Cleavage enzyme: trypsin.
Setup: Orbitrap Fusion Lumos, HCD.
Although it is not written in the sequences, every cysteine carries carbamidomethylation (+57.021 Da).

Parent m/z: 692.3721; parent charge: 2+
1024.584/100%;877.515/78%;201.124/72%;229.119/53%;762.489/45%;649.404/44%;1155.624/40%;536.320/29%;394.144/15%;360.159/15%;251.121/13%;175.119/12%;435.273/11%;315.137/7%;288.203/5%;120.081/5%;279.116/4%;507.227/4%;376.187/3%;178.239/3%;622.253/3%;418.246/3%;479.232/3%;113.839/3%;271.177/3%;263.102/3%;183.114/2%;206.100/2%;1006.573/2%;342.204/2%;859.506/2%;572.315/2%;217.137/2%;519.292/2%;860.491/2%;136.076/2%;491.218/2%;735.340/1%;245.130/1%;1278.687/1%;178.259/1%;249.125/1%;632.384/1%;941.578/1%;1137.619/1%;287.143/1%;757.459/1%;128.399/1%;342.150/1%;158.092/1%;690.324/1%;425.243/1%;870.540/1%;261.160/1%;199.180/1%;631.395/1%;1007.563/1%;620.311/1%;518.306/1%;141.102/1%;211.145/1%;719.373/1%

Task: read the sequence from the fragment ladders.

The precursor sits at m/z 692.3721 with charge 2+, so the neutral mass is 1382.730 Da.

The y-ion series, read from the C-terminus, with a start of 19.018 (water plus a proton):
y1 175.119: +156.101 = R
y2 288.203: +113.084 = L/I
y3 435.273: +147.070 = F
y4 536.320: +101.047 = T
y5 649.404: +113.084 = L/I
y6 762.489: +113.085 = L/I
y7 877.515: +115.026 = D
y8 1024.584: +147.069 = F
y9 1155.624: +131.040 = M
From the last y ion up to MH+: 228.11 = a gap that may be D + L/I, or E + V, or M + P (this step gives no order)

For the b series, read from the N-terminus and start from a proton (1.007):
b2 229.119: +228.112 = a gap that may be D + L/I, or E + V, or M + P (this step gives no order)
b3 360.159: +131.040 = M
b4 507.227: +147.068 = F
b5 622.253: +115.026 = D
b6 735.340: +113.087 = L/I

What the steps support is [gap 228.112]MFDLLTFLR; they leave the rest open. Leu and Ile weigh the same, so both are written L.

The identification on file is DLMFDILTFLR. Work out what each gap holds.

228.112 Da is DL, whose residues add up to 228.111.
Total: 1382.727 Da calculated, 1382.730 Da from the precursor.

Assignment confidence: very high, 99%
Peak assignments: y8 = 1024.584, y7 = 877.515, a2 = 201.124, b2 = 229.119, y6 = 762.489, y5 = 649.404, y9 = 1155.624, y4 = 536.320, int. MFD = 394.144, b3 = 360.159, int. MF-CO = 251.121, y1 = 175.119, y3 = 435.273, y2 = 288.203, F immonium = 120.081, int. MF = 279.116, b4 = 507.227, int. FDI = 376.187, b5 = 622.253, y3-NH3 = 418.246, a4 = 479.232, y2-NH3 = 271.177, int. FD = 263.102, y8-H2O = 1006.573, int. DIL = 342.204, y7-H2O = 859.506, int. LM-CO = 217.137, y4-NH3 = 519.292, y7-NH3 = 860.491, b6 = 735.340, int. LM = 245.130, int. TF = 249.125, y9-H2O = 1137.619, b3-H2O = 342.150, y1-NH3 = 158.092, int. FL = 261.160, y5-H2O = 631.395, y8-NH3 = 1007.563, y4-H2O = 518.306